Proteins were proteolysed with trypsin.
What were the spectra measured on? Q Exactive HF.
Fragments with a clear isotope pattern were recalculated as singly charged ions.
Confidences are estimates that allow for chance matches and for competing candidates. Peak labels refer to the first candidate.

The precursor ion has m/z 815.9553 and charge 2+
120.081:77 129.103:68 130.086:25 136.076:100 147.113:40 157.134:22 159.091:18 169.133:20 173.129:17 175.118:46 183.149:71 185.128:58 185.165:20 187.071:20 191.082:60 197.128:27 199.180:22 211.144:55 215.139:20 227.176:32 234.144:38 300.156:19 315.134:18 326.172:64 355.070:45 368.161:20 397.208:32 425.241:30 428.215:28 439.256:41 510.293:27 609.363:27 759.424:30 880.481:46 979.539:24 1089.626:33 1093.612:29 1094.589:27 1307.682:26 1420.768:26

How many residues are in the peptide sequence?
Residue count: 15.

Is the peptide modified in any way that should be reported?
No reportable modification.

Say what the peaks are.
y(1) +K (147.113), y(2) +S (234.144), y(3) +Y (397.208), y(4) +L (510.293), y(5) +V (609.363), y(8) +GDV (880.481), y(9) +V (979.539), y(12) +DVN (1307.682), y(13) +L (1420.768), y(14)^2 +P (759.424), b(2) +LP (211.144), b(4) +LD (439.256), y(1)-H2O (129.103), y(1)-NH3 (130.086), a(2) (183.149), internal-PLD (326.172), internal-PLDV (425.241), internal-DVNV (428.215), Imm-Y (136.076)

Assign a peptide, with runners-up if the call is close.
LPLDVNVGDVVLYSK
Confidence: almost certain, 99%
Next best: -

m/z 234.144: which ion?
Peak m/z 234.144 -> y(2): the last 2 residues (SK), charge 1+.

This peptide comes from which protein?
Co-chaperonin GroES (groS1, A0ABY3Z3U8), residues 61 to 75.

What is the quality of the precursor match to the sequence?
The calculated m/z comes out at 815.9562, for an error of -1.1 ppm.